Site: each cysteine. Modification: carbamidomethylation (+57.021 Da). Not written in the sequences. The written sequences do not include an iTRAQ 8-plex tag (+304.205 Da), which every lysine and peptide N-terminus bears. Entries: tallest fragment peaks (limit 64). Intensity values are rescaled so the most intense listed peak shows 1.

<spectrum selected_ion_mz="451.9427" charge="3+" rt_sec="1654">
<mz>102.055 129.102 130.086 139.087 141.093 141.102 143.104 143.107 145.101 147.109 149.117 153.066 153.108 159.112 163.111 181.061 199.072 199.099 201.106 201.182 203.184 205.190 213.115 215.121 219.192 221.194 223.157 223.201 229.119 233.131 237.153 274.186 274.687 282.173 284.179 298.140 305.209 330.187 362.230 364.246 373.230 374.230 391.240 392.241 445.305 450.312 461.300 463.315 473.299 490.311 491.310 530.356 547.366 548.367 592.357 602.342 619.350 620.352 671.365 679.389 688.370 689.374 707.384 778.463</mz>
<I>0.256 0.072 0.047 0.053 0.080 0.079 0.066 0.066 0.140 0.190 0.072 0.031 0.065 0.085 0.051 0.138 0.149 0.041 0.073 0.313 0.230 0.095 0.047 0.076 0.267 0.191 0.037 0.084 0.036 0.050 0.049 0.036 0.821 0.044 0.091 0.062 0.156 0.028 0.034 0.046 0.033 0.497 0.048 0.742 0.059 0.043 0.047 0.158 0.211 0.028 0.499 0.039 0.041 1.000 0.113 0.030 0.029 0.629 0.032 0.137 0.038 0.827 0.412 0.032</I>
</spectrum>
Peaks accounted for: y2 (548.367), b4-H2O (689.374), y2++ (274.687), b1 (392.241), b3 (620.352), b2 (491.310), b4 (707.384), E immonium (102.055), b2-H2O (473.299), a2 (463.315), tag ion (305.209), a4 (679.389), a3 (592.357), a1 (364.246), y2-H2O (530.356), int. VE (229.119), b3-H2O (602.342)
Best candidate: SVESVPK 99%
Modifications: only the fixed ones; Formula: C46[13C]14H104N14[15N]2O18; Calculated monoisotopic mass: 1352.8125 Da; Explained intensity: 59%; Bond coverage: 5 of 6; Observed mass: 1352.806 Da; Order taken from the database: P6-K7

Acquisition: The sample is from Capra hircus. Sample details: strain: Anhui white goat; material: ovary; itraq mix: prepubertal and pubertal ovaries. The enzyme used for digestion was trypsin. Instrument used: Q Exactive HF.